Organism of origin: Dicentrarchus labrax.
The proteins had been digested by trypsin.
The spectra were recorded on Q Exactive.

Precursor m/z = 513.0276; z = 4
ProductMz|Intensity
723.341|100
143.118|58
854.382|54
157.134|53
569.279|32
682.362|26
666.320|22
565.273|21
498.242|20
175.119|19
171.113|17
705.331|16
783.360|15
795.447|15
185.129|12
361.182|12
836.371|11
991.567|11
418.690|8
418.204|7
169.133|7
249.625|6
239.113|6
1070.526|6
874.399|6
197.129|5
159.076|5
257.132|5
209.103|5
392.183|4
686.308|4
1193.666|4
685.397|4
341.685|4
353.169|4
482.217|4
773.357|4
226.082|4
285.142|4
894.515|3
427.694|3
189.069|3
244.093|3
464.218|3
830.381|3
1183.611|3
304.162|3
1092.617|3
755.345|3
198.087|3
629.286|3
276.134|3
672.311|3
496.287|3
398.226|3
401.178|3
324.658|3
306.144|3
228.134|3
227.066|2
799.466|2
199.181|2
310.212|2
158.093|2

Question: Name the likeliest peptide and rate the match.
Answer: AITGFQTHTTPVLLAHGER
Conf.: 0.99

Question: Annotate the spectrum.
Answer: 157.134 (a2); 158.093 (y1-NH3); 175.119 (y1); 185.129 (b2); 249.625 (y4++); 276.134 (y5-H2O++); 285.142 (y5++); 304.162 (y2); 306.144 (TGF internal); 310.212 (PVL internal); 341.685 (y6++); 361.182 (y3); 398.226 (y7++); 496.287 (y9++); 498.242 (y4); 569.279 (y5); 682.362 (y6); 795.447 (y7); 894.515 (y8); 991.567 (y9); 1092.617 (y10); 1193.666 (y11)
Apparently also in the isolation window: GLMGTFNER (2+, m/z 512.75): 171.113 (b2); 418.204 (y3); 565.273 (y4); 666.320 (y5); 723.341 (y6); 854.382 (y7)